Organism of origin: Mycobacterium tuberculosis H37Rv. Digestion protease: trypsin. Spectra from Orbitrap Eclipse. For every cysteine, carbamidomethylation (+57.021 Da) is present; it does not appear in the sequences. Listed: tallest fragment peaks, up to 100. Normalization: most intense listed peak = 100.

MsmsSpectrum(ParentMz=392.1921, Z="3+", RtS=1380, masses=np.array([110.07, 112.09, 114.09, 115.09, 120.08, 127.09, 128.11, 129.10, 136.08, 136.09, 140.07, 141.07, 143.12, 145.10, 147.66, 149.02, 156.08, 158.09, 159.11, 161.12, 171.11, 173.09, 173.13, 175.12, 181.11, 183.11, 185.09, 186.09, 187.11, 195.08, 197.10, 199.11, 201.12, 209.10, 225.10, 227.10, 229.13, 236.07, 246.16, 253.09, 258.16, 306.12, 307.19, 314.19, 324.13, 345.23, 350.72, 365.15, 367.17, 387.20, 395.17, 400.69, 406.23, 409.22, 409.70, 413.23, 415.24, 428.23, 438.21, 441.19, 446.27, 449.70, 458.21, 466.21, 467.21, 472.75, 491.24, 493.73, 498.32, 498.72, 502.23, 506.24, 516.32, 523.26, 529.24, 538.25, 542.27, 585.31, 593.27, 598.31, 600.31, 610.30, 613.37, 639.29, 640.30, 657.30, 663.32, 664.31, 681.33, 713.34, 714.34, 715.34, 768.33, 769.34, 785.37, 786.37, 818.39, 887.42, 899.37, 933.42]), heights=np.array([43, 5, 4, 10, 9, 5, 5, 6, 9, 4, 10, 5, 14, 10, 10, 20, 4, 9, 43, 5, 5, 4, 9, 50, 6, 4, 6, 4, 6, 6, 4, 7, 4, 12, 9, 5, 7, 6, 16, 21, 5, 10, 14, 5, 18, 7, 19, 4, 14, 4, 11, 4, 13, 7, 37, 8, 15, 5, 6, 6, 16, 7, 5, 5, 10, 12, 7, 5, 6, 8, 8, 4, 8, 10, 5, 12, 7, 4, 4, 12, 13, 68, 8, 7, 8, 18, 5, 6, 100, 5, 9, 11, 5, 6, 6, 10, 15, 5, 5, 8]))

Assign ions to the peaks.
110.07 = H immonium | 112.09 = R-NH3 immonium | 136.08 = Y immonium | 143.12 = a2 | 158.09 = y1-NH3 | 171.11 = b2 | 175.12 = y1 | 181.11 = int. HA-CO | 209.10 = int. HA | 225.10 = int. DH-CO | 229.13 = y2-NH3 | 246.16 = y2 | 253.09 = int. DH | 324.13 = int. ADH | 365.15 = int. SNY | 395.17 = int. AADH | 400.69 = y7-H2O++ | 409.22 = y3 | 409.70 = y7++ | 458.21 = y8-H2O++ | 467.21 = y8++ | 493.73 = y9-H2O++ | 506.24 = y4-NH3 | 523.26 = y4 | 529.24 = y10-H2O++ | 538.25 = y10++ | 593.27 = y5-NH3 | 610.30 = y5 | 663.32 = y6-H2O | 664.31 = y6-NH3 | 681.33 = y6 | 818.39 = y7 | 933.42 = y8

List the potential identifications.
1. VAADHASNYAR, probability 99%

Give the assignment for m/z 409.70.
That's y7++ at m/z 409.70, in other words the last 7 residues (HASNYAR), charge 2+.